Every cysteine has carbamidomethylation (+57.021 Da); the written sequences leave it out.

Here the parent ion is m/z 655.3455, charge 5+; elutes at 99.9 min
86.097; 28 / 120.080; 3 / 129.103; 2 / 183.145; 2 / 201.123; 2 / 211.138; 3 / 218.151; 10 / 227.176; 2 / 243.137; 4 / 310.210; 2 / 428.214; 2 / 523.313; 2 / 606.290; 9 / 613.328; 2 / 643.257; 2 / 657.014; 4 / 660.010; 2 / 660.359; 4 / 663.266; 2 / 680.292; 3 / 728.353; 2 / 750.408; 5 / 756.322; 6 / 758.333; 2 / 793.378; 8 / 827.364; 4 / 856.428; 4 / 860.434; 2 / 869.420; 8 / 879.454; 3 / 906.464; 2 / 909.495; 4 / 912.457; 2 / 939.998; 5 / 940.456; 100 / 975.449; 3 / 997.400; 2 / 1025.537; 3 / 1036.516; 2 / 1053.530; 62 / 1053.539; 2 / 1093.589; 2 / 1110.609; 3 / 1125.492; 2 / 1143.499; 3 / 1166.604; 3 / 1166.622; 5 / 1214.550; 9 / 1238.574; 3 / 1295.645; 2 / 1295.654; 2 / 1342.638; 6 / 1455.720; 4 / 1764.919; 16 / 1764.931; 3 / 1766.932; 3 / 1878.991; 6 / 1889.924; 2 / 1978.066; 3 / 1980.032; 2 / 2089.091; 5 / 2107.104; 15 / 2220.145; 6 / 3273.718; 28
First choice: LFQDHDLALLEVNPLVIKADGDLHCLDAK
Confidence: 99%
Other possibilities: none found
PTMs: only the fixed ones
Formula: C146H234N38O45S
Theoretical neutral mass: 3271.6911 Da
Precursor mass error: +0.0 ppm
Share of listed intensity explained: 59%
Bonds covered: 15 of 28
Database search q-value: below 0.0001
Organism: Pseudomonas fluorescens
Neutral mass: 3271.691 Da
Stretches of unproven order: L1-D6, P14-V16, D20-D22, L23-H24, C25-D27, A28-K29
Assignments:
86.097; 28 = immonium L/I / 120.080; 3 = immonium F / 129.103; 2 = y(1)-H2O / 183.145; 2 = n/a / 201.123; 2 = y(2)-NH3 / 211.138; 3 = n/a / 218.151; 10 = y(2) / 227.176; 2 = int LL / 243.137; 4 = n/a / 310.210; 2 = n/a / 428.214; 2 = n/a / 523.313; 2 = n/a / 606.290; 9 = y(5) / 613.328; 2 = n/a / 643.257; 2 = n/a / 657.014; 4 = n/a / 660.010; 2 = y(18)³⁺ / 660.359; 4 = n/a / 663.266; 2 = n/a / 680.292; 3 = n/a / 728.353; 2 = y(13)²⁺ / 750.408; 5 = n/a / 756.322; 6 = b(6) / 758.333; 2 = n/a / 793.378; 8 = n/a / 827.364; 4 = n/a / 856.428; 4 = y(7) / 860.434; 2 = n/a / 869.420; 8 = b(7) / 879.454; 3 = n/a / 906.464; 2 = n/a / 909.495; 4 = b(16)²⁺ / 912.457; 2 = a(8) / 939.998; 5 = y(17)²⁺ / 940.456; 100 = b(8) / 975.449; 3 = n/a / 997.400; 2 = n/a / 1025.537; 3 = a(9) / 1036.516; 2 = b(9)-NH3 / 1053.530; 62 = n/a / 1053.539; 2 = b(9) / 1093.589; 2 = n/a / 1110.609; 3 = y(20)²⁺ / 1125.492; 2 = y(10)-H2O / 1143.499; 3 = y(10) / 1166.604; 3 = n/a / 1166.622; 5 = b(10) / 1214.550; 9 = y(11) / 1238.574; 3 = n/a / 1295.645; 2 = n/a / 1295.654; 2 = b(11) / 1342.638; 6 = y(12) / 1455.720; 4 = y(13) / 1764.919; 16 = n/a / 1764.931; 3 = y(16) / 1766.932; 3 = n/a / 1878.991; 6 = y(17) / 1889.924; 2 = n/a / 1978.066; 3 = y(18) / 1980.032; 2 = n/a / 2089.091; 5 = y(19)-H2O / 2107.104; 15 = y(19) / 2220.145; 6 = y(20) / 3273.718; 28 = n/a

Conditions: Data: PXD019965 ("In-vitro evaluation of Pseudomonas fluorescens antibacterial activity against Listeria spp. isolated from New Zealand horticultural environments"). The sample was prepared from Pseudomonas fluorescens. Experimental condition: material: cells; medium: BHI broth; time: 24 h growth; extract: whole-cell lysate, tryptic digest. Digestion protease: trypsin. Note that the instrument was TripleTOF 6600.